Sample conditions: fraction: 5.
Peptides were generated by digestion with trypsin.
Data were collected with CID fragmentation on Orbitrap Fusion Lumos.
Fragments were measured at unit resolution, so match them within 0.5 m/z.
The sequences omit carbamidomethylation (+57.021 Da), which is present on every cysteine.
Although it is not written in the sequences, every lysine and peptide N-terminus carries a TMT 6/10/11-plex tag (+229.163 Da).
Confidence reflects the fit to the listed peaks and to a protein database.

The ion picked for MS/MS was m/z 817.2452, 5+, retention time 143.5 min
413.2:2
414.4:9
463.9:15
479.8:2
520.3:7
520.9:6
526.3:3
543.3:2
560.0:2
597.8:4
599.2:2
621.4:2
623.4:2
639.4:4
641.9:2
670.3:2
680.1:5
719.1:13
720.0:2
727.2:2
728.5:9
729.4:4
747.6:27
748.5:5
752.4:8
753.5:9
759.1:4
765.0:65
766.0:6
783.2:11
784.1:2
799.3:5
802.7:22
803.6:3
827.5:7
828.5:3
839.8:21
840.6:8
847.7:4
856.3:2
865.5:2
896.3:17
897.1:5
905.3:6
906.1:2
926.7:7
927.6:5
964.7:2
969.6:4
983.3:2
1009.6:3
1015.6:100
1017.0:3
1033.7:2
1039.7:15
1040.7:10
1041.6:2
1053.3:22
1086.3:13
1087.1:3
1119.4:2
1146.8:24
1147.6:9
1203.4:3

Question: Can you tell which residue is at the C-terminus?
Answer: The residue is arginine (R).

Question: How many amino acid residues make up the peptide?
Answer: 37 residues in total.

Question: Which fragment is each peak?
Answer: 641.9 y12++, 670.3 y13++ +G, 719.1 y14++ +P, 747.6 y15++ +G, 969.6 y19++, 1146.8 y22++ +PEQ, 765.0 y22+++, 802.7 y23+++ +L, 1015.6 y29+++, 1086.3 y31+++ +VL, 728.5 b5, 827.5 b6 +V, 414.4 b6++, 1039.7 b8 +VL, 783.2 b13++, 752.4 y7-H2O, 753.5 y7-NH3, 463.9 y8++ or b7++, 729.4 b5 isotope, 828.5 b6 isotope, 1040.7 b8 isotope

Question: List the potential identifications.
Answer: TVLGQVVLPGEELLLPEQEDAEGPGGAVERPLSLNAR (confidence 99%)